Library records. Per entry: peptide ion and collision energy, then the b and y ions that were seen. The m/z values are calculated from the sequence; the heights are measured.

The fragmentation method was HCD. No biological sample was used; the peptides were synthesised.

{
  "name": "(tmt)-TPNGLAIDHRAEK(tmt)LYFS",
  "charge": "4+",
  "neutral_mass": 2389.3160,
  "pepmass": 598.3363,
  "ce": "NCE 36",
  "ms2": [[106.0499, 4, "y1"], [253.1183, 7, "y2"], [331.2179, 36, "b1"], [428.2707, 1, "b2"], [460.5926, 1, "y9+++"], [542.3136, 11, "b3"], [560.3087, 2, "y12+++"], [598.0034, 11, "y13+++"], [599.3350, 100, "b4"], [621.3598, 3, "b13+++"], [621.8558, 8, "y8++"], [659.0545, 6, "b14+++"], [690.3853, 73, "y9++"], [712.4191, 17, "b5"], [713.4089, 13, "b15+++"], [747.8987, 22, "y10++"], [752.9071, 2, "b12++"], [783.4562, 13, "b6"], [804.4408, 19, "y11++"], [839.9594, 39, "y12++"], [886.5236, 2, "y5"], [896.5014, 2, "y13++"], [925.0121, 1, "y14++"], [1011.5672, 3, "b8"], [1086.6033, 2, "y7"]]
}

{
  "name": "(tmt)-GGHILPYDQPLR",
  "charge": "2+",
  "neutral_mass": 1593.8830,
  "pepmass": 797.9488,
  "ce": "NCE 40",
  "ms2": [[175.1190, 35, "y1"], [287.1917, 10, "b1"], [288.2030, 3, "y2"], [344.2131, 22, "b2"], [385.2558, 19, "y3"], [481.2720, 100, "b3"], [513.3143, 79, "y4"], [541.7952, 2, "b8++"], [594.3561, 60, "b4"], [628.3413, 3, "y5"], [707.4402, 37, "b5"], [791.4046, 2, "y6"], [804.4929, 1, "b6"], [888.4574, 21, "y7"], [1001.5414, 11, "y8"], [1082.5833, 7, "b8"], [1114.6255, 4, "y9"], [1210.6418, 1, "b9"], [1251.6844, 2, "y10"], [1308.7059, 1, "y11"], [1420.7786, 2, "b11"]]
}

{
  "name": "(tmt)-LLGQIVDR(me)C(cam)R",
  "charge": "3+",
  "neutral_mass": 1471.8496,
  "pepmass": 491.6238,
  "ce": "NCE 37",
  "ms2": [[175.1190, 38, "y1"], [253.1368, 100, "y3++"], [310.6503, 5, "y4++"], [335.1496, 14, "y2"], [343.2543, 38, "b1"], [360.1845, 5, "y5++"], [416.7265, 5, "y6++"], [456.3383, 33, "b2"], [480.7558, 4, "y7++"], [505.2664, 20, "y3"], [509.2665, 19, "y8++"], [513.3598, 49, "b3"], [565.8086, 39, "y9++"], [569.8609, 9, "b8++"], [620.2933, 4, "y4"], [641.4184, 91, "b4"], [649.8762, 3, "b9++"], [719.3617, 3, "y5"], [754.5024, 18, "b5"], [832.4458, 1, "y6"], [853.5709, 2, "b6"], [960.5043, 2, "y7"], [968.5978, 12, "b7"], [1017.5258, 1, "y8"]]
}

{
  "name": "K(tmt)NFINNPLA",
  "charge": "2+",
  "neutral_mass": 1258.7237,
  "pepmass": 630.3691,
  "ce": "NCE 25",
  "ms2": [[203.1390, 5, "y2"], [300.1918, 100, "y3"], [366.7339, 10, "b4++"], [414.2347, 15, "y4"], [423.7554, 6, "b5++"], [480.7769, 53, "b6++"], [528.2776, 6, "y5"], [529.3032, 50, "b7++"], [585.8453, 36, "b8++"], [619.3765, 11, "b3"], [732.4606, 25, "b4"], [846.5035, 26, "b5"], [960.5464, 93, "b6"]]
}

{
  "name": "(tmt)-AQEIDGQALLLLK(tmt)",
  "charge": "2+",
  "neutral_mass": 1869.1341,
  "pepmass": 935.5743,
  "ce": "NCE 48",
  "ms2": [[301.2073, 100, "b1"], [376.2757, 62, "y1"], [429.2659, 75, "b2"], [489.3598, 26, "y2"], [558.3085, 86, "b3"], [602.4438, 13, "y3"], [671.3926, 22, "b4"], [715.5280, 6, "y4"], [786.4195, 45, "b5"], [828.6120, 2, "y5"], [843.4410, 14, "b6"], [899.6491, 1, "y6"], [971.4995, 32, "b7"], [1042.5366, 21, "b8"], [1155.6207, 7, "b9"], [1268.7048, 2, "b10"]]
}

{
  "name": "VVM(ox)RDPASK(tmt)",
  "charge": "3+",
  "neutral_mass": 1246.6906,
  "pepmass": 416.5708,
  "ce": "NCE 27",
  "ms2": [[199.1441, 11, "b2"], [232.1575, 4, "y2++"], [309.1574, 12, "b5++"], [316.2025, 5, "y4++"], [357.6838, 10, "b6++"], [376.2757, 17, "y1"], [393.2024, 3, "b7++"], [451.7665, 7, "y6++"], [463.3078, 73, "y2"], [525.2842, 100, "y7++"], [534.3448, 9, "y3"], [574.8184, 66, "y8++"], [617.3076, 15, "b5"], [631.3976, 11, "y4"]]
}

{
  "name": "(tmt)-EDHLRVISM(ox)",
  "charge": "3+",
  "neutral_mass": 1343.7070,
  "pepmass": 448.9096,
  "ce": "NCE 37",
  "ms2": [[166.0532, 19, "y1"], [253.0853, 10, "y2"], [306.1530, 10, "b3++"], [359.2128, 9, "b1"], [362.6950, 3, "b4++"], [440.7455, 100, "b5++"], [474.2397, 62, "b2"], [490.2798, 34, "b6++"], [546.8218, 13, "b7++"], [590.3378, 5, "b8++"], [611.2986, 23, "b3"], [621.3389, 4, "y5"], [724.3827, 7, "b4"], [734.4229, 4, "y6"], [979.5522, 2, "b6"]]
}